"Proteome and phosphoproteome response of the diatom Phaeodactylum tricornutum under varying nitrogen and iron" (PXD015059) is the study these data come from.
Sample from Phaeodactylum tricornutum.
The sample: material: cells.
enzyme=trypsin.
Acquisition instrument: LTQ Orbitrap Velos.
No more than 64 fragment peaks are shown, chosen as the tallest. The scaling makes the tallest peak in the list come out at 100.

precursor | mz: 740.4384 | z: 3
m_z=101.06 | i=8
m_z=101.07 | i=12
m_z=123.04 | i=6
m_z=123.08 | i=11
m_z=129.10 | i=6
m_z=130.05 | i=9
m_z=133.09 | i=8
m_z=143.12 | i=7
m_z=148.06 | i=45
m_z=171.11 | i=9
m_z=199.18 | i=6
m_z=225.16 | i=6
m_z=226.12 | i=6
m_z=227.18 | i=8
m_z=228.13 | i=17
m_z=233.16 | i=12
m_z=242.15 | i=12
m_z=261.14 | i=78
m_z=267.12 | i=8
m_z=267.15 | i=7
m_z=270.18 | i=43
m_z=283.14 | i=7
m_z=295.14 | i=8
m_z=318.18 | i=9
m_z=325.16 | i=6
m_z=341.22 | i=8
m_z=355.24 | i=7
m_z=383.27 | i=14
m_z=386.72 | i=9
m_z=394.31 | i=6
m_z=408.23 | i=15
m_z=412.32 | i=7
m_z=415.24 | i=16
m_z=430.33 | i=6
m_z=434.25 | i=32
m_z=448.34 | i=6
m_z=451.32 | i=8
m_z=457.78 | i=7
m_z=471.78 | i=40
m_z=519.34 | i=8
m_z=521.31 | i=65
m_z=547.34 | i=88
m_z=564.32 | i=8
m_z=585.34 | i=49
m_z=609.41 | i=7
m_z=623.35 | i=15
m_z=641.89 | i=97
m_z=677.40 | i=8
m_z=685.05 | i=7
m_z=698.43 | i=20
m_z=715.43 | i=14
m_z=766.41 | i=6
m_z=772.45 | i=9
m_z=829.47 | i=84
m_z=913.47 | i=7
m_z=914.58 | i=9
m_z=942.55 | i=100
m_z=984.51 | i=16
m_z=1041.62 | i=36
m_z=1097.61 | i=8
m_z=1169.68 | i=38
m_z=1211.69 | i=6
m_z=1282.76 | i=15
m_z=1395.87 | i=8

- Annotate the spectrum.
  148.06 y1 +E | 261.14 y2 +L | 434.25 b1 +[+304.2054]-E | 547.34 b2 +I | 715.43 b4 +PA | 772.45 b5 +G | 829.47 b6 +G | 942.55 b7 +L | 1041.62 b8 +V | 1169.68 b9 +Q | 1282.76 b10 +L | 130.05 y1-H2O | 519.34 a2 | 143.12 int GL-CO | 171.11 int GL | 199.18 int LL-CO | 226.12 int PAG | 227.18 int LL | 228.13 int VQ | 242.15 int QL | 267.15 int FF-CO | 270.18 int GLV | 283.14 int PAGG | 295.14 int FF | 318.18 int FIG | 341.22 int LVQ | 408.23 int LFF | 521.31 int LLFF | 101.07 immonium Q

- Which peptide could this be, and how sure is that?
  1. [+304.2054]-EIPAGGLVQLLFFIGVLE (99%)

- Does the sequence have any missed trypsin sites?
  None present.

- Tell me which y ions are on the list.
  y1 and y2.

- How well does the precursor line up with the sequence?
  Theoretical m/z 740.4379; mass error +0.6 ppm.